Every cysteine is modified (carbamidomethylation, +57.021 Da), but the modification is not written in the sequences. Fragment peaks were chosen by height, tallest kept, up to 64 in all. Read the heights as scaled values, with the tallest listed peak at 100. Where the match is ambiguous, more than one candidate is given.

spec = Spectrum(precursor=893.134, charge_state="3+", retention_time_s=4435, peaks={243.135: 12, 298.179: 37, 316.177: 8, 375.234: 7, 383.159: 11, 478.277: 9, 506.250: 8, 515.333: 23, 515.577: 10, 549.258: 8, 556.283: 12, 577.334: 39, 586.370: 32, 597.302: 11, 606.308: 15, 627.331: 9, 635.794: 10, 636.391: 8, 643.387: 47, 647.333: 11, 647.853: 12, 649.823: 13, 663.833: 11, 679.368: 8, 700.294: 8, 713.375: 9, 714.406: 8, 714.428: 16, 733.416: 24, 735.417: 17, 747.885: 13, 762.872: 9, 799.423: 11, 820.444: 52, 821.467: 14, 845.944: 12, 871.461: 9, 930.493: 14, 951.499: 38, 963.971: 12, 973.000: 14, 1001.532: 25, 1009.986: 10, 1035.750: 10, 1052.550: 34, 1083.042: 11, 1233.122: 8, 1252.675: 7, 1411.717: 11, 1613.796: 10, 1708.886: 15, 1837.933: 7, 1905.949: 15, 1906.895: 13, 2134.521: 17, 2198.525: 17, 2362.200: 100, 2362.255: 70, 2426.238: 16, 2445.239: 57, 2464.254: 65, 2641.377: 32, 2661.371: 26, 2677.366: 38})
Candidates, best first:
1. LTTPTYGDLNHLVSLTMSGVTTSLR, 90%
PTMs: none | Matched intensity: 38% | Backbone bonds with an ion: 9 of 24 | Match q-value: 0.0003
Matched peaks: 298.179: b_3-18, 375.234: y_3, 478.277: LNHL internal, 577.334: y_5, 663.833: b_12^2, 713.375: b_13^2, 733.416: y_7, 747.885: b_14-18^2, 820.444: y_8, 951.499: y_9, 963.971: b_18-18^2, 973.000: b_18^2, 1052.550: y_10, 1252.675: y_12, 1708.886: b_16-18, 2362.200: y_22, 2445.239: y_23-18

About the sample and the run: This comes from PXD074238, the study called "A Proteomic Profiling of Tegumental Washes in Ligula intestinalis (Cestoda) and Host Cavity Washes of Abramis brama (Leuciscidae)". Sample conditions: extract: PBS wash with protease inhibitors. enzyme=trypsin. Measurements were performed with timsTOF Pro as the instrument.